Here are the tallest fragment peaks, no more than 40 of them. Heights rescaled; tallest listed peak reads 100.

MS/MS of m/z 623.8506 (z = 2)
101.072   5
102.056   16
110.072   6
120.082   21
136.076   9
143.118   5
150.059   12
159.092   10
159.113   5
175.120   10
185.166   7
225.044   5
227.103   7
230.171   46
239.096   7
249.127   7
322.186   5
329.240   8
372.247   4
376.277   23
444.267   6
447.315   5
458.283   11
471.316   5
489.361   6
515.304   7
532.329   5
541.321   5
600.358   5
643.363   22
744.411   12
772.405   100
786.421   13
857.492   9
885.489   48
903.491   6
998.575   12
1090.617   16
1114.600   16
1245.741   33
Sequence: [TMT6plex]-VEGQELLVM (0.99)
Modified residues: a TMT 6/10/11-plex tag on the N-terminus
Elemental formula: C52[13C]4H96N11[15N]O17S
Monoisotopic mass: 1245.6842 Da
Precursor error: +2.0 ppm
Matched intensity: 56%
Protein: Co-chaperonin GroES (groES, Q0KDR8)
Protein positions: 77-85
Protein's organism: Cupriavidus necator
Precursor neutral mass: 1245.687 Da
Peptide ends: one end was not made by the enzyme
Ions assigned:
ion	m/z
y1	150.059
y2	249.127
b1	329.240
b2	458.283
b3	515.304
b4	643.363
b5	772.405
b6	885.489
b7	998.575
a5	744.411
a6	857.492
imm(Q)	101.072
imm(E)	102.056
intact tag	230.171

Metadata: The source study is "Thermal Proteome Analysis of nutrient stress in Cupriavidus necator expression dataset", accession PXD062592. The sample was taken from Cupriavidus necator H16. Sample details: strain: H16; material: cells. Digested with trypsin. These spectra were measured on Q Exactive. Fragment peaks have been charge-reduced to 1+ wherever their charge could be determined.